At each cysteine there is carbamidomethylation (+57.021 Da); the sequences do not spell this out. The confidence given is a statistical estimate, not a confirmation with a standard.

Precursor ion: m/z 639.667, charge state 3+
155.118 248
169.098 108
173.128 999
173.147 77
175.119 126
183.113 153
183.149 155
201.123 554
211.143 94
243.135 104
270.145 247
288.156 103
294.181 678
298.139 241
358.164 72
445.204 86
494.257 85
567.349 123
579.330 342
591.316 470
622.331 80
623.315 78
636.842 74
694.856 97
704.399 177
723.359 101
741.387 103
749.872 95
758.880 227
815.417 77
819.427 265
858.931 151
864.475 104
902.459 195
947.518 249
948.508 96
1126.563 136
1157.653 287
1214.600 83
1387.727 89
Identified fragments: 169.098 internal PA, 173.128 a2, 183.113 b2-H2O, 183.149 internal PL-CO, 201.123 b2, 211.143 internal PL, 243.135 internal LE, 270.145 b3-H2O, 288.156 b3, 294.181 y2, 298.139 internal PAE, 445.204 internal PAEF, 494.257 y4, 567.349 internal PLKDL, 579.330 y10²⁺, 591.316 y5, 636.842 y11²⁺, 704.399 y6, 749.872 y13-H2O²⁺, 758.880 y13²⁺, 815.417 y14²⁺, 819.427 y7, 858.931 y15²⁺, 902.459 y16²⁺, 947.518 y8, 1157.653 y10, 1387.727 y12
Hits:
1. LSSLEDDPLKDLPAEFK (prob. 0.99)
Mods: none
Calculated monoisotopic mass: 1915.9779 Da
Neutral mass: 1915.979 Da
Order not shown by the fragments: P8-L9, A14-E15, F16-K17

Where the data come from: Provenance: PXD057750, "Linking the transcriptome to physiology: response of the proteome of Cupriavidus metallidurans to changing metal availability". The material is from Cupriavidus metallidurans CH34. Recorded for this sample: medium: Tris-buffered mineral salt medium with sodium gluconate. The protein sample was treated with trypsin for digestion. For these measurements the instrument was Orbitrap Exploris 480 and fragmentation was done by HCD.